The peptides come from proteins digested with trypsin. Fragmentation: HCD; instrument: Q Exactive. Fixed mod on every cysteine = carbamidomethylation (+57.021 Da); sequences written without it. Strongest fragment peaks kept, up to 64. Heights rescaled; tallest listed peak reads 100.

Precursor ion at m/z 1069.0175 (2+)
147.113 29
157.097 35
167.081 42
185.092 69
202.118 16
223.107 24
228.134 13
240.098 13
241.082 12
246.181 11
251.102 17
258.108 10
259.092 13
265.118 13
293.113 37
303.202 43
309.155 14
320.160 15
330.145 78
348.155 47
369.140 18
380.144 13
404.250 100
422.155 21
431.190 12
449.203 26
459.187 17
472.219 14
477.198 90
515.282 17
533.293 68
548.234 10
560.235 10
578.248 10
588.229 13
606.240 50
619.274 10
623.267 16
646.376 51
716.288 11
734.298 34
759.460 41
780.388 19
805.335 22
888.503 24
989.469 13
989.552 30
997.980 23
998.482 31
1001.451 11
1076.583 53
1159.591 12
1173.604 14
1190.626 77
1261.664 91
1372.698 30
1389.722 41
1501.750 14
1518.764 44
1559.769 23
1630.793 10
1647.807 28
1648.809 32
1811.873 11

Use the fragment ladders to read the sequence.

Neutral mass 2136.020 Da (precursor m/z 1069.0175, 2+).

y series (read from the C-terminus; start 19.018, water plus a proton):
y1 147.113: +128.095 = K
y2 246.181: +99.068 = V
y3 303.202: +57.021 = G
y4 404.250: +101.048 = T
y5 533.293: +129.043 = E
y6 646.376: +113.083 = L/I
y7 759.460: +113.084 = L/I
y8 888.503: +129.043 = E
y9 989.552: +101.049 = T
y10 1076.583: +87.031 = S
y11 1190.626: +114.043 = N
y12 1261.664: +71.038 = A
y13 1389.722: +128.058 = Q
y14 1518.764: +129.042 = E
y15 1647.807: +129.043 = E
Remaining mass between the last y ion and MH+: 489.22 = a gap (residues unknown)

So far the sequence reads [489.22 Da]EEQANSTELLETGVK, with masses in place of the unread parts. L stands for leucine or isoleucine, which have the same mass.

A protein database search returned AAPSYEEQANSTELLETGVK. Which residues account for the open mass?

489.22 = AAPSY (calculated 489.222)
Calculated mass 2136.022 Da; observed 2136.020 Da.

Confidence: very strong, 99%
Fragment annotation:
| m/z | ion |
|---|---|
| 404.250 | y4 |
| 1261.664 | y12 |
| 477.198 | internal PSYE |
| 330.145 | internal PSY-H2O |
| 1190.626 | y11 |
| 185.092 | internal PS |
| 533.293 | y5 |
| 1076.583 | y10 |
| 646.376 | y6 |
| 606.240 | internal PSYEE |
| 348.155 | internal PSY |
| 1518.764 | y14 |
| 303.202 | y3 |
| 167.081 | internal PS-H2O |
| 759.460 | y7 |
| 1389.722 | y13 |
| 293.113 | internal YE |
| 157.097 | internal GV |
| 734.298 | internal PSYEEQ |
| 1648.809 | y15 iso1 |
| 998.482 | y18²⁺ iso1 |
| 989.552 | y9 |
| 1372.698 | y13-NH3 |
| 147.113 | y1 |
| 1647.807 | y15 |
| 888.503 | y8 |
| 223.107 | internal SY-CO |
| 997.980 | y18²⁺ |
| 422.155 | internal YEE |
| 251.102 | internal SY |
| 515.282 | y5-H2O |
| 1501.750 | y14-NH3 |
| 1173.604 | y11-NH3 |
| 472.219 | b5-H2O |
| 309.155 | b4-H2O |
| 989.469 | y18-NH3²⁺ |
| 265.118 | internal YE-CO |
| 380.144 | internal SYE |
| 259.092 | internal EE |
| 240.098 | internal EQ-H2O |
| 241.082 | internal EE-H2O |
| 246.181 | y2 |
| 258.108 | internal EQ |
| 1630.793 | y15-NH3 |
| 619.274 | b6 |